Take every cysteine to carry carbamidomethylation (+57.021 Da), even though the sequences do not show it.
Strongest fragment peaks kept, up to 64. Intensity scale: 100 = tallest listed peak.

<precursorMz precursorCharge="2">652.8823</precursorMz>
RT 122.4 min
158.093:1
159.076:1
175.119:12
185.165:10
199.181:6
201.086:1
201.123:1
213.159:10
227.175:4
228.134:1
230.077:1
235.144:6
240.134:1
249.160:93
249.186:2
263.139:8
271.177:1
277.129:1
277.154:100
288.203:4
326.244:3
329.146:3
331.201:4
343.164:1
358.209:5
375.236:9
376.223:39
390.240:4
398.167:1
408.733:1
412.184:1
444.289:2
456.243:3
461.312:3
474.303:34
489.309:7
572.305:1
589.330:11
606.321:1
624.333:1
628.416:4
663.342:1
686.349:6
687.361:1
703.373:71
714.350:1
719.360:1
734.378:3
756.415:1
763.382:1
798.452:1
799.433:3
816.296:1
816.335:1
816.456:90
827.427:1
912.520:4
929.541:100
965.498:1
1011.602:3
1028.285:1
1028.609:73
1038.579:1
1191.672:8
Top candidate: LYVLINDVSLR (prob. 99%)
Mods: none
Matched intensity: 94%
Cleavages seen: 10 of 10
Taxon: Bdellovibrio bacteriovorus
Peak annotations: 158.093 is y1-NH3, 175.119 is y1, 185.165 is int. VL-CO, 199.181 is int. LI-CO, 201.123 is int. SL, 213.159 is int. VL, 227.175 is int. LI, 228.134 is int. IN, 230.077 is int. ND, 235.144 is int. YV-CO, 249.160 is a2, 263.139 is int. YV, 271.177 is y2-NH3, 277.154 is b2, 288.203 is y2, 326.244 is int. VLI, 329.146 is int. NDV, 343.164 is int. IND, 358.209 is b3-H2O, 375.236 is y3, 376.223 is b3, 408.733 is y7^2, 456.243 is int. LIND, 461.312 is a4, 474.303 is y4, 489.309 is b4, 572.305 is y5-NH3, 589.330 is y5, 686.349 is y6-NH3, 703.373 is y6, 798.452 is y7-H2O, 799.433 is y7-NH3, 816.456 is y7, 912.520 is b8-H2O, 929.541 is y8, 1028.609 is y9, 1191.672 is y10

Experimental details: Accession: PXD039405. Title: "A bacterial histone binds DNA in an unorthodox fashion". The sample: organism: Bdellovibrio bacteriovorus; material: cells; extract: whole cell extract; method: Q Exactive, HCD, 120 min gradient. Peptides were generated by digestion with trypsin. Fragmentation: HCD.